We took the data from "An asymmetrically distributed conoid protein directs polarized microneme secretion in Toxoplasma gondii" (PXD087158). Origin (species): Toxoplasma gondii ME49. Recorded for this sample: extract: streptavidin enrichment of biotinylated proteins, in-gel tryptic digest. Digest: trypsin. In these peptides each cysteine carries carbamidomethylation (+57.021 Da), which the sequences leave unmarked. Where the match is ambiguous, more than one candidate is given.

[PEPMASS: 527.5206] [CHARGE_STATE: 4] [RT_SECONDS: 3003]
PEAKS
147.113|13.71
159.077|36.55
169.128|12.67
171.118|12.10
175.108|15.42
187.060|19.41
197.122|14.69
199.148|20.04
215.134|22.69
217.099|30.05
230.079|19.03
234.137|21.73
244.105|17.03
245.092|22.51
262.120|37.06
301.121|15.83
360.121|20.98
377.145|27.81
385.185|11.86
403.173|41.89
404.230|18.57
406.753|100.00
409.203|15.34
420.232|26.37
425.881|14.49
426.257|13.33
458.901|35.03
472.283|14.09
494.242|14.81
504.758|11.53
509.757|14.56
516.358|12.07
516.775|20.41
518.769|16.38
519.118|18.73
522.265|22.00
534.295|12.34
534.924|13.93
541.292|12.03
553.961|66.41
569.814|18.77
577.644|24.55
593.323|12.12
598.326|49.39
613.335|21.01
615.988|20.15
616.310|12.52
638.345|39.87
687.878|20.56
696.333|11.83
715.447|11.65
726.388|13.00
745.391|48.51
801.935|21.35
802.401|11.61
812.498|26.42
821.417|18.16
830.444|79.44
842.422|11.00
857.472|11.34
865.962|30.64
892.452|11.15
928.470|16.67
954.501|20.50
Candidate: FNDAGLDVHAIDLQGHGLSK (firm)
Modifications: none | Calculated mass: 2106.0494 Da | Mass error: +1.8 ppm | Matched intensity: 42% | Source protein: Serine aminopeptidase S33 domain-containing protein (TGME49_286580, S8F5C0) | Protein positions: 144-163 | Measured neutral mass: 2106.053 Da | Order not fixed by the main ion series: F1-N2, D12-L13, G15-S19
Fragment assignments: 147.113 (y1+); 230.079 (int ND); 244.105 (b2-H2O+); 245.092 (b2-NH3+); 262.120 (b2+); 360.121 (b3-NH3+); 377.145 (b3+); 534.295 (y10++); 553.961 (y16+++); 569.814 (y11++); 577.644 (y17+++); 598.326 (y6+); 615.988 (y18+++); 638.345 (y12++); 687.878 (y13++); 726.388 (y7+); 745.391 (y14++); 801.935 (y15++); 830.444 (y16++); 865.962 (y17++); 954.501 (y9+)